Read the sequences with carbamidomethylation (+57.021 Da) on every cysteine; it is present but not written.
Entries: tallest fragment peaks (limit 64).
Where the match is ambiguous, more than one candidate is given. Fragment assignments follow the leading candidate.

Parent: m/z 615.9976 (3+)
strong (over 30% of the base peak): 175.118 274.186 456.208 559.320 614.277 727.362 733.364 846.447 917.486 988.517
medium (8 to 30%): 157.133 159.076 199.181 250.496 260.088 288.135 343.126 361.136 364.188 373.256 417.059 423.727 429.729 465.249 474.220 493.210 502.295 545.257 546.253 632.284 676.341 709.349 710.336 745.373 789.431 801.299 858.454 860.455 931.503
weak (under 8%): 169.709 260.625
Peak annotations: no ion series assigned
ID: no reliable match
Precursor neutral mass: 1844.971 Da

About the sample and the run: In terms of species, the sample is from Arabidopsis thaliana. Peptides were generated by digestion with trypsin.